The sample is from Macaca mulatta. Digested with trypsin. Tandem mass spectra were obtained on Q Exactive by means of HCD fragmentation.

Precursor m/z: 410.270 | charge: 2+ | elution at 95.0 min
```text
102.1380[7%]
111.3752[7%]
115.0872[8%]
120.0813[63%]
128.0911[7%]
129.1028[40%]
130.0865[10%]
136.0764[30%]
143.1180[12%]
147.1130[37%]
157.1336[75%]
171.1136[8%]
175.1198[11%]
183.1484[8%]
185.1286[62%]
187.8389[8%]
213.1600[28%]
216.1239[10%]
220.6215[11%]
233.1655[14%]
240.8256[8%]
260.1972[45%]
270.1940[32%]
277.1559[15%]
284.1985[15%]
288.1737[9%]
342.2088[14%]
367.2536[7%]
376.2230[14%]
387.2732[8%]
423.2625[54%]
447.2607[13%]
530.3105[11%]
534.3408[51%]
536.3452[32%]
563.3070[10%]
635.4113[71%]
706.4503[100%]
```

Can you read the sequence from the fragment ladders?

The precursor is at m/z 410.270, its charge is 2+, and its neutral mass is 818.525 Da.

y ions, from the C-terminus, starting at water plus a proton (19.018):
y1 147.1130: +128.0952 = K
y2 260.1972: +113.0842 = L/I
y3 423.2625: +163.0653 = Y
y4 536.3452: +113.0827 = L/I
y5 635.4113: +99.0661 = V
y6 706.4503: +71.0390 = A
Last y -> MH+ (whole peptide): 113.08 = L/I

b-ion series, N-terminus onward, starting at 1.007 (a proton):
b2 185.1286: +184.1213 = maybe A + L/I; order not shown
b3 284.1985: +99.0699 = V

The assignment is IAVLYLK, and calculation gives its mass as 818.527 Da. The mass differences alone cannot distinguish L from I.

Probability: 99%
Fragment matches:
m/z 706.45: y6
m/z 157.13: a2
m/z 635.41: y5
m/z 185.13: b2
m/z 423.26: y3
m/z 260.20: y2
m/z 129.10: y1-H2O
m/z 147.11: y1
m/z 536.35: y4
m/z 136.08: imm. Y
m/z 213.16: int. VL
m/z 277.16: int. LY
m/z 284.20: b3
m/z 376.22: int. VLY
m/z 447.26: int. AVLY
m/z 143.12: int. AV-CO
m/z 130.09: y1-NH3
m/z 171.11: int. AV